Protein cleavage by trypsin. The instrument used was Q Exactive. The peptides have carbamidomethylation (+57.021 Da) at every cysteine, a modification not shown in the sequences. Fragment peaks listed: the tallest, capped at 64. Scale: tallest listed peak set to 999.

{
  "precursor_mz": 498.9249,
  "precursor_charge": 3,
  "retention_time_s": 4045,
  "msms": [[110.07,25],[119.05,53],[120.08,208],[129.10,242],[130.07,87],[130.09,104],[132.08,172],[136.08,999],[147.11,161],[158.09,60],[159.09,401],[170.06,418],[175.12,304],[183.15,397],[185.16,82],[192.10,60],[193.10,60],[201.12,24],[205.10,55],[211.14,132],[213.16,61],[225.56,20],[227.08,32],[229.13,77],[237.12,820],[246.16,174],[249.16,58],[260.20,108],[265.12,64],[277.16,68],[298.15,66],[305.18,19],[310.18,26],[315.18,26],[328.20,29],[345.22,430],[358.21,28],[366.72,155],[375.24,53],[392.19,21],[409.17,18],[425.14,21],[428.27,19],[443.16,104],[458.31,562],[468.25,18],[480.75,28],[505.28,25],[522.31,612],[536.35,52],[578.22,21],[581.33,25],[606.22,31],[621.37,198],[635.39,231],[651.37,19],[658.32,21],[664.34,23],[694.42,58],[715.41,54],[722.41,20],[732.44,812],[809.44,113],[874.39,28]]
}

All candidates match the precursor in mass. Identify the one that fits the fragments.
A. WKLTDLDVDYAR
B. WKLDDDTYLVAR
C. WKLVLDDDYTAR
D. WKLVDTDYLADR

B

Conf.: secure
Matched peaks: 136.08: immonium Y, 458.31: y4, 345.22: y3, 159.09: immonium W, 175.12: y1, 621.37: y5, 246.16: y2, 229.13: y2-NH3, 298.15: b2-NH3, 158.09: b2 2+, 328.20: y3-NH3, 874.39: b7, 315.18: b2, 658.32: b5, 722.41: y6, 428.27: b3
Another precursor seems to contribute: TYPIFTVR [z=2] - 265.12: b2, 375.24: y3, 522.31: y4, 635.39: y5, 732.44: y6